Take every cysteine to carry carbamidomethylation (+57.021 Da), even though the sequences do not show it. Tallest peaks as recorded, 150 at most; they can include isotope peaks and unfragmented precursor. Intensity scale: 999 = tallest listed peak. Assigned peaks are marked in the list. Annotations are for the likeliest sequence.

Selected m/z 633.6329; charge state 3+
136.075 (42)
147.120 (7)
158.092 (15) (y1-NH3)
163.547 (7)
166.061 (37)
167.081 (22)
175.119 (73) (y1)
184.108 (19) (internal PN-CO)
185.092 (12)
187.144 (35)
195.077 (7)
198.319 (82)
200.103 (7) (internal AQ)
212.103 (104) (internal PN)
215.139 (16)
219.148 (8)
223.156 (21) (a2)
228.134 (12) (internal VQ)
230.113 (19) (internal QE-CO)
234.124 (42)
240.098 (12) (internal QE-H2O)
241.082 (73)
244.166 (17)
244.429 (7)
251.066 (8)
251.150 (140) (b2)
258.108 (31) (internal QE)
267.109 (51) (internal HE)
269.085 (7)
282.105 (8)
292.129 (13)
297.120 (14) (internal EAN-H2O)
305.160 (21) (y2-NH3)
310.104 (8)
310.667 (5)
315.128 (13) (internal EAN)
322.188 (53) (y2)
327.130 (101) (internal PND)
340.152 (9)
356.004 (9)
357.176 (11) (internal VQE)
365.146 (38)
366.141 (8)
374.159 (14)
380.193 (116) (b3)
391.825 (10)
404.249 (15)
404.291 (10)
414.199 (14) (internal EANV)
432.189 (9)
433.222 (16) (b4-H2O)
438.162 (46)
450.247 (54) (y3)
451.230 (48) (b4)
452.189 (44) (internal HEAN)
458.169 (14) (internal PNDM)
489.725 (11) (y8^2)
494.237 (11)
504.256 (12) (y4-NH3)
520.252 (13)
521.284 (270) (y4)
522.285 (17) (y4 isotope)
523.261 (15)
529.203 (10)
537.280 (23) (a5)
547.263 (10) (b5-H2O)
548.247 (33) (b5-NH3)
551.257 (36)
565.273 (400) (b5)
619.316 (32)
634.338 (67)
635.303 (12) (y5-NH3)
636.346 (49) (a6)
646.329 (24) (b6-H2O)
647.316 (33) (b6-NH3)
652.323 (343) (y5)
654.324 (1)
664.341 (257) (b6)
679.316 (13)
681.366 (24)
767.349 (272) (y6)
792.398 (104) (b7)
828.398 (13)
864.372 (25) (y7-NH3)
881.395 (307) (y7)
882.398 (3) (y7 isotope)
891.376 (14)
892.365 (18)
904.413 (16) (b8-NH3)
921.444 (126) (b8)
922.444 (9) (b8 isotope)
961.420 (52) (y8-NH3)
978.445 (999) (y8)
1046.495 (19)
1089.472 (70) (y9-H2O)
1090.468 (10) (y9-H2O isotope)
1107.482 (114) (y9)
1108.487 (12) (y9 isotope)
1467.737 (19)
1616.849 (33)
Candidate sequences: {"IHEANVQEPNDMAQFR": 0.99}
Formula: C80H123N25O27S; Calculated monoisotopic mass: 1897.8741 Da; Precursor error: +1.5 ppm; Backbone bonds with an ion: 14 of 15; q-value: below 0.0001; Protein match: Eukaryotic translation initiation factor 3 subunit L (A0A5K4FC02); Protein positions: 523-538; Neutral mass: 1897.877 Da; Stretches of unproven order: I1-H2

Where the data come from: The material is from Schistosoma mansoni. Recorded for this sample: material: esophageal fragment; time: adult, 45 days after mouse infection. Digestion of the proteins employed trypsin.